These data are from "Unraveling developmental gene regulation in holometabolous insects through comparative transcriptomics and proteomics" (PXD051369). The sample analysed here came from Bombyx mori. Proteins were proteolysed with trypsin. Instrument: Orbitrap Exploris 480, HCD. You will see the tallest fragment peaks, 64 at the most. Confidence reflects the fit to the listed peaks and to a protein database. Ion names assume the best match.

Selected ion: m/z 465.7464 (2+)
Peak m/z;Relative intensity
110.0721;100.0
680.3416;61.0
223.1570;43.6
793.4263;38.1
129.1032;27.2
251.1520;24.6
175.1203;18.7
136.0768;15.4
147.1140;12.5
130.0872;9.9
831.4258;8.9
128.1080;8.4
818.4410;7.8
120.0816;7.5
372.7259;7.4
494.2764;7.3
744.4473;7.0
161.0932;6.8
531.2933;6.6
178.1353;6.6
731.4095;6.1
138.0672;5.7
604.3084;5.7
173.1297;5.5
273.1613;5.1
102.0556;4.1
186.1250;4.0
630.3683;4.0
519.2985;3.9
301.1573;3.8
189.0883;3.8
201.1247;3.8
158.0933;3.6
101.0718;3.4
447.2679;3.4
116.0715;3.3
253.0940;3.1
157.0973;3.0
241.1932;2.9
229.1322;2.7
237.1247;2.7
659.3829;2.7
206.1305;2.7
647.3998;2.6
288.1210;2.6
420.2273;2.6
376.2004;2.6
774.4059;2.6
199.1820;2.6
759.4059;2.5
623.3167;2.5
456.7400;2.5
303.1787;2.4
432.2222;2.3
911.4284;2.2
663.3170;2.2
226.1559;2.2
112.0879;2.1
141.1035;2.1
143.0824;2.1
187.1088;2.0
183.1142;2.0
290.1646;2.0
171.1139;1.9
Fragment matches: 102.0556 imm E; 110.0721 imm H; 112.0879 imm R-NH3; 120.0816 imm F; 158.0933 y1-NH3; 171.1139 internal LG; 175.1203 y1; 223.1570 a2; 229.1322 y2-NH3; 251.1520 b2; 288.1210 internal GET; 290.1646 b3-H2O; 376.2004 y3-NH3; 456.7400 precursor-H2O++; 494.2764 y4; 623.3167 y5; 663.3170 y6-NH3; 680.3416 y6; 793.4263 y7
Best hit: HLGETFAR
Est. probability: 99%
Lower-ranked matches: none found
Chemical formula: C41H63N13O12
Theoretical neutral mass: 929.4719 Da
Precursor error: +6.8 ppm
Explained intensity: 59%
Bonds covered: 5 of 7
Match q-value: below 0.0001
Source protein: Aminotransferase class I/classII large domain-containing protein (101742893, A0A8R2ANJ4)
Protein's organism: Bombyx mori
Neutral mass: 929.478 Da